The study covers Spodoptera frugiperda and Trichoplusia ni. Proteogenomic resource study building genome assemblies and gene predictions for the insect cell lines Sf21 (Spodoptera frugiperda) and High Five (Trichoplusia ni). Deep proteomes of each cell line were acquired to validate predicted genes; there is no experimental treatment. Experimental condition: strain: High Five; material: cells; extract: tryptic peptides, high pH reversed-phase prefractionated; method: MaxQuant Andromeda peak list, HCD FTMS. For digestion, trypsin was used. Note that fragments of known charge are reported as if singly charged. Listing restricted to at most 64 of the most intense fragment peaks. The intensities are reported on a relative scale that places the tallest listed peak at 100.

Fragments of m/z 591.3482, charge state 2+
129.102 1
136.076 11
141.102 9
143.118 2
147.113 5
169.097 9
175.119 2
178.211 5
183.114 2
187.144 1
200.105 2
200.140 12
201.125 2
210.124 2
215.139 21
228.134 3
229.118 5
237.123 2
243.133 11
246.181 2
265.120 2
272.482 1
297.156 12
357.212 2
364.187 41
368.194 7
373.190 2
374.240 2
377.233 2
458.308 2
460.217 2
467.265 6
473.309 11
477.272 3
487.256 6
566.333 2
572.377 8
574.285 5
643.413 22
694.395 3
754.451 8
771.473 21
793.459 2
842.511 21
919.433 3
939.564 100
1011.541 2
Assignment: LEPAQAVVQVK (confidence 99%)
Mods: none
Error: +0.2 ppm
Bonds covered: 9 of 10
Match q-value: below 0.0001
Neutral mass: 1180.682 Da
What each peak is: 129.102: y1-H2O, 141.102: int PA-CO, 147.113: y1, 169.097: int PA, 200.105: int AQ, 200.140: int VQ-CO, 215.139: a2, 228.134: int VQ, 243.133: b2, 246.181: y2, 297.156: int PAQ, 357.212: y3-NH3, 368.194: int PAQA, 374.240: y3, 467.265: int PAQAV, 473.309: y4, 566.333: int PAQAVV, 572.377: y5, 643.413: y6, 754.451: y7-NH3, 771.473: y7, 842.511: y8, 939.564: y9